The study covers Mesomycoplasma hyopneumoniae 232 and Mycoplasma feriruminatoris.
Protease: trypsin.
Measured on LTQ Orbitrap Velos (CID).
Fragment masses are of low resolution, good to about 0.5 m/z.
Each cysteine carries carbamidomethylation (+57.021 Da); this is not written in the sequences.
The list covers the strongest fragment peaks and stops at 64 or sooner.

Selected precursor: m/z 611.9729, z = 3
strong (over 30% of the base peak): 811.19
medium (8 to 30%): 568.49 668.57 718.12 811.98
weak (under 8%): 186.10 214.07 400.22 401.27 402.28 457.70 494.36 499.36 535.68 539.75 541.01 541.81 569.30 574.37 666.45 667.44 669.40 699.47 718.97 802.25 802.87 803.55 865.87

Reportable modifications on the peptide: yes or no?
No.

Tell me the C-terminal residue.
Arginine (R).

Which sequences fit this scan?
NVWVLSGFQHGDAFTR (99%)

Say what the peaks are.
186.10 a2, 214.07 b2, 400.22 b3, 401.27 b3 isotope, 499.36 b4, 568.49 y10 2+, 666.45 y6, 668.57 y12 2+, 718.12 y13 2+, 803.55 y7, 811.19 y14 2+

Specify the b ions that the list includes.
b2, b3 and b4.

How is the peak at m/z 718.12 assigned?
The ion y13 2+ gives the peak at m/z 718.12; it corresponds to the last 13 residues (VLSGFQHGDAFTR), charge 2+.